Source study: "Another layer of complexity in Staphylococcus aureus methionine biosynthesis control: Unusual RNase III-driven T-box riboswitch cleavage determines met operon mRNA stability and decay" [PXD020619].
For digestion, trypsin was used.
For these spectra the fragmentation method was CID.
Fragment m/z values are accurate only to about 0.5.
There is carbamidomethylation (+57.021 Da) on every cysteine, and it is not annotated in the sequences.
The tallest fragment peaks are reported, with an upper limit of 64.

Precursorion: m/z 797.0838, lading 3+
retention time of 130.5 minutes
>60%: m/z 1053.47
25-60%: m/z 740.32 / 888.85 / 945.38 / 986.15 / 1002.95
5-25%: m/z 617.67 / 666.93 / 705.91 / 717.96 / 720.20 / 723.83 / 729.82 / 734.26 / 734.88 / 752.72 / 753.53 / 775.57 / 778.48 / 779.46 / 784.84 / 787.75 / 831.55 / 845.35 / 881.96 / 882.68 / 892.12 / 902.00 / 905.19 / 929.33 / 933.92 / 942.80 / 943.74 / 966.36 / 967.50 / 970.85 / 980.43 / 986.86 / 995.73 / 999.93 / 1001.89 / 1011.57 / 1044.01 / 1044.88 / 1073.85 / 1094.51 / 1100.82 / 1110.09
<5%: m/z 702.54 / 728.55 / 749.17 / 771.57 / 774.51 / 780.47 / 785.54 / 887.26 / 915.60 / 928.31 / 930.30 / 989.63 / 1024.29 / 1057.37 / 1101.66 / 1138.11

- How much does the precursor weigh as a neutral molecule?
  2388.230 Da; that is (m/z − 1.00728) times 3.

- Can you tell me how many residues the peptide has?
  It contains 21 residues.

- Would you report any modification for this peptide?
  Yes, this peptide has a heavy SILAC label on K16 and a heavy SILAC label on R21.

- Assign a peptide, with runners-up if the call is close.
  GIITDLDNTLVGWDVK(+8.01)EPTER(+10.01)
Confidence: very strong
Other possibilities: nothing close

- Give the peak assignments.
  {"617.67": "y10++", "723.83": "y12++", "740.32": "y19+++", "831.55": "y14++", "888.85": "y15++", "945.38": "y16++", "1002.95": "y17++", "1053.47": "y18++", "1110.09": "y19++"}

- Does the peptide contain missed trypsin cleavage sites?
  Zero missed sites.